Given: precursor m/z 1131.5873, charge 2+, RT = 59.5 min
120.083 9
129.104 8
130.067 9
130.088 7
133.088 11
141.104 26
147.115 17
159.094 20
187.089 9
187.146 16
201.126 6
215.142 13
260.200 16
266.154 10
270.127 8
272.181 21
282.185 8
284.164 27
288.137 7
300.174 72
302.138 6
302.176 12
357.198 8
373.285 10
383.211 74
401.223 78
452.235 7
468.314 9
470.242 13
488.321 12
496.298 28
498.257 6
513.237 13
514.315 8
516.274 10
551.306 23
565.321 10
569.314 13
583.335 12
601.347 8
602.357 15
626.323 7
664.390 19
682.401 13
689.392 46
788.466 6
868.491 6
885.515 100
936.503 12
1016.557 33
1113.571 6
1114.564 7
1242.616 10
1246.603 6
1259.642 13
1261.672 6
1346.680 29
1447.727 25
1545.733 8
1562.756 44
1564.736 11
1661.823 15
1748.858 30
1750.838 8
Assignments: y1+ +K 147.115, y2+ +L 260.200, y3+ +I 373.285, y5+ +ND 602.357, y6+ +S 689.392, y7+ +V 788.466, y8+ +P 885.515, y9+ +M 1016.557, y11+ +QD 1259.642, y12+ +S 1346.680, y13+ +T 1447.727, y14+ +D 1562.756, y15+ +V 1661.823, y16+ +S 1748.858, b2+ +LW 300.174, b3+ +T 401.223, b5+ +IS 601.347, b11+ 1246.603, y1-H2O+ 129.104, y1-NH3+ 130.088, y8-NH3+ 868.491, y10-NH3+ 1114.564, y11-NH3+ 1242.616, y14-NH3+ 1545.733, b3-H2O+ 383.211, b4-H2O+ 496.298, b5-H2O+ 583.335, b6-H2O+ 682.401, b10-H2O+ 1113.571, a2+ 272.181, int TI-CO 187.146, int IS 201.126, int TI 215.142, int PVS-H2O 266.154, int WT-H2O 270.127, int PVS 284.164, int WT 288.137, int SVD 302.138, int TIS 302.176, int PVSND 513.237, int PVSNDI 626.323, immonium W 159.094
First choice: LWTISVDTSQDMPVSNDILK
Estimated confidence: 99%
Chemical formula: C99H160N24O34S
Backbone bonds with an ion: 16 of 19
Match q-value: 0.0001
Source protein: Isoleucine--tRNA ligase (ileS, A0ABP2B3B0)
Taxon: Leuconostoc gasicomitatum
Neutral mass: 2261.160 Da

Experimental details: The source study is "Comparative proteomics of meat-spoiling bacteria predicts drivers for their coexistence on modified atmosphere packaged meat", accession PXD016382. Experimental condition: material: bacterial cells; medium: meat simulation medium; time: exponential growth phase. Proteolysis was carried out with trypsin. Peptides were fragmented with HCD and the spectra were recorded on Q Exactive HF-X.